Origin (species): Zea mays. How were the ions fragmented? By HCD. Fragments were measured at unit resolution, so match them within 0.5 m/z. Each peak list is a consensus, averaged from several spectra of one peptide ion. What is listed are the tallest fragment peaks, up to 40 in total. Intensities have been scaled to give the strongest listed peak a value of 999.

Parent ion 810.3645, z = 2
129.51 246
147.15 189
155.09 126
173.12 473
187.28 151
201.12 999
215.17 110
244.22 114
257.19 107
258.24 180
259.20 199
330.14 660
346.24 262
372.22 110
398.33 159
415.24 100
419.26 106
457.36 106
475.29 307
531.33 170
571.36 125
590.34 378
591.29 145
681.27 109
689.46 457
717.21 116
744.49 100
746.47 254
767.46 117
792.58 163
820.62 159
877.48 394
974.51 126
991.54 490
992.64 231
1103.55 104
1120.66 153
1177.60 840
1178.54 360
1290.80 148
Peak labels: 147.15 [y1 +K] | 346.24 [y3 +AQ] | 475.29 [y4 +E] | 590.34 [y5 +D] | 689.46 [y6 +V] | 820.62 [y7 +M] | 877.48 [y8 +G] | 991.54 [y9 +N] | 1120.66 [y10 +E] | 1177.60 [y11 +G] | 1290.80 [y12 +L] | 201.12 [b2 +AE] | 330.14 [b3 +E] | 257.19 [y2-H2O] | 258.24 [y2-NH3] | 457.36 [y4-H2O] | 974.51 [y9-NH3] | 1103.55 [y10-NH3] | 173.12 [a2] | 415.24 [a4] | 591.29 [y5+i] | 992.64 [y9+i] | 1178.54 [y11+i]
Suggested sequence: AEELGENGMVDEAQK
Assignment confidence: 0.99
Modified residues: none
Calculated monoisotopic mass: 1618.7145 Da